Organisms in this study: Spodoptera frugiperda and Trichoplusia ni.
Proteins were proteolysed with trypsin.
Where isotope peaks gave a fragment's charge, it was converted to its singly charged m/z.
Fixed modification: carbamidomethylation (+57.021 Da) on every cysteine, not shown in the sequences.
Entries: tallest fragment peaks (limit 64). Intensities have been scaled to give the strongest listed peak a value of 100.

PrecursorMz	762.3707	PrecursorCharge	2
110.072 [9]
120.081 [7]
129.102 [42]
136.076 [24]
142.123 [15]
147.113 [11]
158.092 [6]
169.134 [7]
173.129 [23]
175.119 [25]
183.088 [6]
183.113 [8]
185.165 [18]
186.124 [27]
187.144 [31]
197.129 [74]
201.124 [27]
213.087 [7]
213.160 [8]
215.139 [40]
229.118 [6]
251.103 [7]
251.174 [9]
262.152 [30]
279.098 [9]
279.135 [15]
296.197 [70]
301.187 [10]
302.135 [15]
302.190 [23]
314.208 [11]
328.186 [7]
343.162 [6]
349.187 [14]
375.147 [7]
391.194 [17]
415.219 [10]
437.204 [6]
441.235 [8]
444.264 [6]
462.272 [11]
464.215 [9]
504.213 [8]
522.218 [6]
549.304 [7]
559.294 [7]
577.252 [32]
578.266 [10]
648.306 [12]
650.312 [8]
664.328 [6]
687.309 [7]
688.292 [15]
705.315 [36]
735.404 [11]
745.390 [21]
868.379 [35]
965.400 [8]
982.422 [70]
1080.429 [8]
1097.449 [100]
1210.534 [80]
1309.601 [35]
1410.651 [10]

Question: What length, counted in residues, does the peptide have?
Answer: The peptide is 13 residues long.

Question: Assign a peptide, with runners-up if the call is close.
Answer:
1) ITVLDNYQGEESR [99%]

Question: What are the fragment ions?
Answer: 136.076 is imm. Y; 158.092 is y1-NH3; 173.129 is internal TV-CO; 175.119 is y1; 183.113 is internal TV-H2O; 185.165 is internal VL-CO; 187.144 is a2; 197.129 is b2-H2O; 201.124 is internal TV; 213.160 is internal VL; 215.139 is b2; 229.118 is internal LD; 262.152 is y2; 296.197 is b3-H2O; 314.208 is b3; 328.186 is internal VLD; 343.162 is internal LDN; 391.194 is y3; 577.252 is y5; 687.309 is y6-H2O; 688.292 is y6-NH3; 705.315 is y6; 868.379 is y7; 965.400 is y8-NH3; 982.422 is y8; 1080.429 is y9-NH3; 1097.449 is y9; 1210.534 is y10; 1309.601 is y11; 1410.651 is y12

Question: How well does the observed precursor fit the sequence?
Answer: The calculated m/z equals 762.3705; accordingly, the error equals +0.3 ppm.